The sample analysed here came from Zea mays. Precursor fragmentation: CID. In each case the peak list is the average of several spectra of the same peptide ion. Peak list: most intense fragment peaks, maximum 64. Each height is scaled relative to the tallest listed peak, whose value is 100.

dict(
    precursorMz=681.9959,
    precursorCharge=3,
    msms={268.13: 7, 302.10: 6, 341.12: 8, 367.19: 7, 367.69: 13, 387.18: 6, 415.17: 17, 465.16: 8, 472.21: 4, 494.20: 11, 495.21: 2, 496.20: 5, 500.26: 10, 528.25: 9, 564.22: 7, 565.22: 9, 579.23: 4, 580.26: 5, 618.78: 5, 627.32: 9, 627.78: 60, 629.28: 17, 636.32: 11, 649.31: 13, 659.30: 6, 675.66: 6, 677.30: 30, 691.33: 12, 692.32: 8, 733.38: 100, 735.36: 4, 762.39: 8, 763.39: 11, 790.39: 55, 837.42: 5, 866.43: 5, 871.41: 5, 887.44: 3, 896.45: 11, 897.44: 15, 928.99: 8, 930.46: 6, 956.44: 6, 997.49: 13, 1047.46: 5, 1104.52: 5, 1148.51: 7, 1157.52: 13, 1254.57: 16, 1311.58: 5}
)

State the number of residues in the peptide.
17 amino acid residues.

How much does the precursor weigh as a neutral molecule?
Neutral mass: 2042.966 Da; formula: (m/z − 1.00728) × 3.

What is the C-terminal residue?
Lysine, written K.

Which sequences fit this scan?
- YVN[Deamidated]GEIIPC[Carbamidomethyl]TYPTYQPK (0.99)

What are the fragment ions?
  302.10 int(N[Deamidated]GE)
  367.19 y6(2+)
  415.17 int(N[Deamidated]GEI)
  564.22 b5
  618.78 y10-H2O(2+)
  627.78 y10(2+)
  636.32 y5
  649.31 a6
  659.30 b6-H2O
  677.30 b6
  733.38 y6
  762.39 a7
  790.39 b7
  887.44 b8
  896.45 y7
  997.49 y8
  1047.46 b9
  1148.51 b10
  1157.52 y9
  1254.57 y10
  1311.58 b11

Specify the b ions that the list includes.
b5, b6, b7, b8, b9, b10 and b11.

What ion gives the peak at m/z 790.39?
m/z 790.39: b7, the first 7 residues (YVNGEII), charge 1+.

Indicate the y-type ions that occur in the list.
y5, y6, y7, y8, y9 and y10.